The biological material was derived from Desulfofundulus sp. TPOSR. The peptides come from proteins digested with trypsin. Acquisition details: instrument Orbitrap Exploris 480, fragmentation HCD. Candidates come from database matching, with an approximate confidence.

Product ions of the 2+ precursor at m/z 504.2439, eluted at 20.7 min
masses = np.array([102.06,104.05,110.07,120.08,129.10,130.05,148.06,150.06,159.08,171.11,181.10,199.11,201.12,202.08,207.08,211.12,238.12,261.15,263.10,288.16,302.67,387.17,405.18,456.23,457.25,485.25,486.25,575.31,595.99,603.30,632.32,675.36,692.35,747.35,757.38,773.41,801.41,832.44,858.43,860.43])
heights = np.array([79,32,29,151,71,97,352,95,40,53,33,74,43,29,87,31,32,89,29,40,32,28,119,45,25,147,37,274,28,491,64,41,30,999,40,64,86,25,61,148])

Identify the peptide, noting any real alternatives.
ARQEFDLE
Assignment confidence: fairly high, 95%
Competing matches: none

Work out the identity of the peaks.
102.06  imm E
120.08  imm F
130.05  y1-H2O+
148.06  y1+
211.12  b2-NH3+
261.15  y2+
263.10  int FD
405.18  int QEF
457.25  a4+
485.25  b4+
632.32  b5+
747.35  b6+
832.44  a7+
860.43  b7+

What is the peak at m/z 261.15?
The peak at m/z 261.15 is y2+: the last 2 residues (LE), charge 1+.

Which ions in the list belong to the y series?
y1 and y2.

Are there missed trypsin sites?
1 altogether: after R2.